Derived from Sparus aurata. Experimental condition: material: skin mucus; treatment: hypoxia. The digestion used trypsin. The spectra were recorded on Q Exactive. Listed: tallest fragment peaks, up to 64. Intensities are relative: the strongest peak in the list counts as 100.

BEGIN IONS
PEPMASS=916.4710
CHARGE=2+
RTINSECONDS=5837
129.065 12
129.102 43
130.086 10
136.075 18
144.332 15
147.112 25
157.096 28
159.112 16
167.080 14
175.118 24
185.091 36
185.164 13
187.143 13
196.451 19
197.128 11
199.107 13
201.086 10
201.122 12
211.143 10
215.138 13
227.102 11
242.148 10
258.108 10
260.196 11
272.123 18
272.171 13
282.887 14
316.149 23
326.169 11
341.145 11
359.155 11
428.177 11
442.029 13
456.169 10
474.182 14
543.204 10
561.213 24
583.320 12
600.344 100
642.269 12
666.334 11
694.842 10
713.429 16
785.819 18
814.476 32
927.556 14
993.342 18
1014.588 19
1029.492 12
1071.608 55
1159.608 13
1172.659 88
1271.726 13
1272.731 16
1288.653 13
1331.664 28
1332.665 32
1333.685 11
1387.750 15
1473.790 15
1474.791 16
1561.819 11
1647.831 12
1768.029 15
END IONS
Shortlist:
1. SPSSSDVTGSLTLPSIQR (high)
Formula: C76H130N22O30
Mass error: -2.7 ppm
Taxon: Sparus aurata
Precursor neutral mass: 1830.927 Da
Residues the ladder does not order: S1-P2, S5-D6, P14-Q17
Interpreted peaks: y5 (600.344) | y11 (1172.659) | y10 (1071.608) | b2 (185.091) | y7 (814.476) | a2 (157.096) | y1 (175.118) | b6 (561.213) | DVT internal (316.149) | y9 (1014.588) | b3 (272.123) | y6 (713.429) | y12 isotope (1272.731) | y14 isotope (1474.791) | y14 (1473.790) | PSSSD internal (474.182) | y8 (927.556) | b2-H2O (167.080) | y12 (1271.726) | LT internal (215.138) | LT-CO internal (187.143) | VT internal (201.122) | y5-NH3 (583.320) | b7-H2O (642.269) | b4-H2O (341.145) | b5-H2O (428.177) | LT-H2O internal (197.128) | b4 (359.155) | IQ internal (242.148) | b6-H2O (543.204) | LP internal (211.143)